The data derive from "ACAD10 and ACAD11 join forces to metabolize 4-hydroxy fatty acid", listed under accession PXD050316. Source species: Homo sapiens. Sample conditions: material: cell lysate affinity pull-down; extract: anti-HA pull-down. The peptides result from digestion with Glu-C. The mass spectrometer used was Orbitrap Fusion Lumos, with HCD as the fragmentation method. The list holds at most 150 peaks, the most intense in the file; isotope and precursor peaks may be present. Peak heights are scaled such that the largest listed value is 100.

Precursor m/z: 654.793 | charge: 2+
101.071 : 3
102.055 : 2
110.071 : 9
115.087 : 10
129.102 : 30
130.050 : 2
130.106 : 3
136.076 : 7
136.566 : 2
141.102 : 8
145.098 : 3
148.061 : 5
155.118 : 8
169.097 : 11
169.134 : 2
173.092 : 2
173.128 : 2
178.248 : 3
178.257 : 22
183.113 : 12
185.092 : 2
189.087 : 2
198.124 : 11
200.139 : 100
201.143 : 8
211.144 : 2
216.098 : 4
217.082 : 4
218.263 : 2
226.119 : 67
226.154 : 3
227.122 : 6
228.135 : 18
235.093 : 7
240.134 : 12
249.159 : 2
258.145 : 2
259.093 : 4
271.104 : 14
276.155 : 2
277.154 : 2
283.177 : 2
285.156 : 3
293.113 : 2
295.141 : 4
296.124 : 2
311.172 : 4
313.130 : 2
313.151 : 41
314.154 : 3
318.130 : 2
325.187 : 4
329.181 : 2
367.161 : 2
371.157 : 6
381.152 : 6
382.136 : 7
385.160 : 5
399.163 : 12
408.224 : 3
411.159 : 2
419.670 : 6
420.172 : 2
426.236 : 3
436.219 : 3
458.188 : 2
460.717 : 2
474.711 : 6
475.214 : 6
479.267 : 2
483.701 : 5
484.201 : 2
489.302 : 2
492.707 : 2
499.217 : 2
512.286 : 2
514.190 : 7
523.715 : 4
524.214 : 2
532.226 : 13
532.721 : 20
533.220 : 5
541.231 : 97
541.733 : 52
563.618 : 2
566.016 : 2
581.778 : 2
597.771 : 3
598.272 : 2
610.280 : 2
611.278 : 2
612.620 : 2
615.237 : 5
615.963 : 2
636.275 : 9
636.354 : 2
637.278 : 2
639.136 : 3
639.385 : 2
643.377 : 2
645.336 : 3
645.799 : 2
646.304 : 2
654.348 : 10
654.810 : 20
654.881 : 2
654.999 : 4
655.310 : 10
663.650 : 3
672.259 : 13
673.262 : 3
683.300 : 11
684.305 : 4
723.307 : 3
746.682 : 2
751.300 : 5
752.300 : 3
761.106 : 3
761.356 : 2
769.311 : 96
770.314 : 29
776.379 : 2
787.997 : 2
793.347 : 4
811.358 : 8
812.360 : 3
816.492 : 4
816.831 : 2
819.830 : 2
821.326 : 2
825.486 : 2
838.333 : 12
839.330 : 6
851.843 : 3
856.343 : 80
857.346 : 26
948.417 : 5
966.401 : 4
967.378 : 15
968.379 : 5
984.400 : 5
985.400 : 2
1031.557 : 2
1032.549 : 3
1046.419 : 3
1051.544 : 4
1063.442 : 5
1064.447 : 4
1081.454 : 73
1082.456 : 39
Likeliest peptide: NLPQSPGTDQHD
Estimated confidence: 99%
Theoretical neutral mass: 1307.5742 Da
Intensity explained: 73%
Bonds covered: 10 of 11
Source protein: Band 4.1-like protein 5 (EPB41L5, Q9HCM4)
Position in protein: 432-443
Organism: Homo sapiens
Order taken from the database: H11-D12
Fragment matches:
271.10,y2
399.16,y3
514.19,y4
615.24,y5
672.26,y6
769.31,y7
385.16,y7^2
856.34,y8
984.40,y9
492.71,y9^2
1081.45,y10
541.23,y10^2
597.77,y11^2
228.14,b2
325.19,b3
381.15,y3-H2O
382.14,y3-NH3
751.30,y7-H2O
838.33,y8-H2O
419.67,y8-H2O^2
966.40,y9-H2O
967.38,y9-NH3
483.70,y9-H2O^2
1063.44,y10-H2O
532.23,y10-H2O^2
532.72,y10-NH3^2
436.22,b4-NH3
200.14,a2
185.09,int SP
189.09,int TD-CO
198.12,int PQ-CO
211.14,int LP
216.10,int QS
217.08,int TD
226.12,int PQ
295.14,int PQS-H2O
313.15,int PQS
371.16,int PGTD
426.24,int LPQS
499.22,int PGTDQ
636.28,int PGTDQH
101.07,immonium Q
110.07,immonium H
201.14,a2+i
227.12,int PQ+i
314.15,int PQS+i
420.17,y8-H2O^2+i
484.20,y9-H2O^2+i
533.22,y10-NH3^2+i
541.73,y10^2+i
598.27,y11^2+i
637.28,int PGTDQH+i
673.26,y6+i
752.30,y7-H2O+i
770.31,y7+i
839.33,y8-H2O+i
857.35,y8+i
968.38,y9-NH3+i
985.40,y9+i
1064.45,y10-H2O+i
1082.46,y10+i